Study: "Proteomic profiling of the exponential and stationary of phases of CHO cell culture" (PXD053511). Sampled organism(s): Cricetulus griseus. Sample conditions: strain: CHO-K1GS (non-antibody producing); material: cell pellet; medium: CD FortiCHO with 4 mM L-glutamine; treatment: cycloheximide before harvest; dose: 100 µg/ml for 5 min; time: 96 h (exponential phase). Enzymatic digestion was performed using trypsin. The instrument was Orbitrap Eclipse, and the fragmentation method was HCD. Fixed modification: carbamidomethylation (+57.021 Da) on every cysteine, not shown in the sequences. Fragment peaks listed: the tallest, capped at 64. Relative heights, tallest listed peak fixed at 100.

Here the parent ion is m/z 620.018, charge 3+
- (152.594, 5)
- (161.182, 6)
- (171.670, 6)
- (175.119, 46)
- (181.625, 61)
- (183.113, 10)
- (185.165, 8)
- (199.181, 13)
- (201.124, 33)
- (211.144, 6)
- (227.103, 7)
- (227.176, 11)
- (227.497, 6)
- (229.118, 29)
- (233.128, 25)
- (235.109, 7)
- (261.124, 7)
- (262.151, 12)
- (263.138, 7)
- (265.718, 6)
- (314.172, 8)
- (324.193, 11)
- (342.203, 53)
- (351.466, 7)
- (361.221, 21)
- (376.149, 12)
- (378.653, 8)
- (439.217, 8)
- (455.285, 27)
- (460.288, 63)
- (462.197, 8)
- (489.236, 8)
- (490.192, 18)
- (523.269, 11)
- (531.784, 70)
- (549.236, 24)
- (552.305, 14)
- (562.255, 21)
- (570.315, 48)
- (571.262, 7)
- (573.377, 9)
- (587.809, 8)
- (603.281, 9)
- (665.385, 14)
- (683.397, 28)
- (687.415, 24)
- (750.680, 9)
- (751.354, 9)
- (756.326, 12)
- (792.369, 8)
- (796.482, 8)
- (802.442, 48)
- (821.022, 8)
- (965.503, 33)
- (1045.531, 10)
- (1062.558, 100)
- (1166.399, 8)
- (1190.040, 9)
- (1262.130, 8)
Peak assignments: [(175.119, "y1"), (262.151, "y2"), (361.221, "y3"), (460.288, "y4"), (573.377, "y5"), (687.415, "y6"), (802.442, "y7"), (965.503, "y8"), (1062.558, "y9"), (531.784, "y9 2+"), (229.118, "b2"), (342.203, "b3"), (455.285, "b4"), (570.315, "b5"), (683.397, "b6"), (796.482, "b7"), (1045.531, "y9-NH3"), (523.269, "y9-NH3 2+"), (324.193, "b3-H2O"), (552.305, "b5-H2O"), (665.385, "b6-H2O"), (201.124, "a2"), (199.181, "internal-IL-CO"), (211.144, "internal-IP"), (227.176, "internal-IL"), (233.128, "internal-PY-CO"), (261.124, "internal-PY"), (376.149, "internal-PYD"), (489.236, "internal-IPYD"), (490.192, "internal-PYDN"), (603.281, "internal-PYDNI")]
Sequences that fit:
* EVILDLIPYDNIVVSR (0.99)
Chemical formula: C85H140N20O26; Backbone bonds with an ion: 14 of 15; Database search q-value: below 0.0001; From protein: Sulfhydryl oxidase (Qsox2, A0A8C2MNR9); Taxon: Cricetulus griseus; Neutral mass: 1857.032 Da